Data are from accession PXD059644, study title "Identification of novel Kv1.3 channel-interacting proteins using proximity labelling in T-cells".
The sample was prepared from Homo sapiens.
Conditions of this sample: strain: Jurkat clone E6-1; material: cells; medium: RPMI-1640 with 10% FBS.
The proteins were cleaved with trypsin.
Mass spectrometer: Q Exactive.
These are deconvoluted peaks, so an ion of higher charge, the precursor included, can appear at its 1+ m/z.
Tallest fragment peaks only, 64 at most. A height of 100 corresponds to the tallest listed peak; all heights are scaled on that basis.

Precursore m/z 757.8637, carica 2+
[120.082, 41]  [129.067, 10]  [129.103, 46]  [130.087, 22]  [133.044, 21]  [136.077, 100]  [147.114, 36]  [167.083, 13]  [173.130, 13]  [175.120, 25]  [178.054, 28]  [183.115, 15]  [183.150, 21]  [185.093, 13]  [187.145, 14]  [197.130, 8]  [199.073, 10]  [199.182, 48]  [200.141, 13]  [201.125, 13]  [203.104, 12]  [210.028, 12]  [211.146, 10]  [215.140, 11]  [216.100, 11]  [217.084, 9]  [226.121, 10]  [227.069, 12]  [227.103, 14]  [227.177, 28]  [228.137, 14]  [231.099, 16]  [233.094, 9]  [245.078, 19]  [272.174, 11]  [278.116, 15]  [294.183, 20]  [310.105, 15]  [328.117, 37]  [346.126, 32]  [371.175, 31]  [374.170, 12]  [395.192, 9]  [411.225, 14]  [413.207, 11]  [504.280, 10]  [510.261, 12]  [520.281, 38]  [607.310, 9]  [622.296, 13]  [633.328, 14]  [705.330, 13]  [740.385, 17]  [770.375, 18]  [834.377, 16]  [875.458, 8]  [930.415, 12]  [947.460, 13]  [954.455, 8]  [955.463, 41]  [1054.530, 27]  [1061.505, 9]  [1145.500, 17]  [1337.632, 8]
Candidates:
* LLYNLEM(ox)EQM(ox)AK: high
Chemical formula: C65H107N15O22S2 | Theoretical neutral mass: 1513.7157 Da | Error: -1.9 ppm | Precursor neutral mass: 1513.713 Da
Ions assigned: 147.11 (y1) | 622.30 (y5) | 227.18 (b2) | 504.28 (b4) | 129.10 (y1-H2O) | 130.09 (y1-NH3) | 200.14 (y2-H2O) | 201.13 (y2-NH3) | 1337.63 (y11-CH4SO) | 199.18 (a2) | 136.08 (immonium Y)